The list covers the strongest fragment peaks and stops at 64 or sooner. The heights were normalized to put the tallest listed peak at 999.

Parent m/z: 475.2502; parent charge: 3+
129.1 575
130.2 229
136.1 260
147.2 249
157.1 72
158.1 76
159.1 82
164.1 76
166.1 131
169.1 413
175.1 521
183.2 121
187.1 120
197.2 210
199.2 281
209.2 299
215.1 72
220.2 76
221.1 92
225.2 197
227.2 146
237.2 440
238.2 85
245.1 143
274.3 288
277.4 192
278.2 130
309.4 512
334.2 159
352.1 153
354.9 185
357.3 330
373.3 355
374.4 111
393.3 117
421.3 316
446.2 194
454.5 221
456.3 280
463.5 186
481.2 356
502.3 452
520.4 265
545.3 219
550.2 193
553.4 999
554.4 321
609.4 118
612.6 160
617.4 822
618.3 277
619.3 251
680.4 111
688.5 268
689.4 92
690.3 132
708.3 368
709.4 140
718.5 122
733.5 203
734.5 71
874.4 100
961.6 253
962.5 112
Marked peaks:
175.1,y1
421.3,y3
520.4,y4
617.4,y5
309.4,y5++
237.2,b2
352.1,b3
481.2,b4
708.3,b7
354.9,b7++
157.1,y1-H2O
158.1,y1-NH3
220.2,b2-NH3
334.2,b3-H2O
690.3,b7-H2O
209.2,a2
502.3,b10++ or y4-H2O
618.3,y5 isotope
709.4,b7 isotope
Best candidate: HVDEIGGVPVVM[Oxidation]R (0.99)
Modifications: oxidation on M12 | Formula: C61H102N18O19S | Monoisotopic mass: 1422.7289 Da | Error: -0.1 ppm | Share of listed intensity explained: 37% | Backbone bonds with an ion: 8 of 12 | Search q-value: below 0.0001 | Protein match: Dihydroxy-acid dehydratase (ilvD, I7FCR6) | Position in protein: 332-344 | Organism: Mycolicibacterium smegmatis | Precursor neutral mass: 1422.729 Da | Residues the ladder does not order: H1-V2, I5-G7, V11-M12

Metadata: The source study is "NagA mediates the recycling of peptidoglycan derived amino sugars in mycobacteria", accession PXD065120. organism=Mycolicibacterium smegmatis. Sample conditions: material: whole cells; medium: Middlebrook 7H9; time: mid-exponential phase (OD600 0.8); genotype: wild type. Digestion was done with trypsin. Recorded on Orbitrap Fusion. The fragment scans are low resolution (about ±0.5 m/z).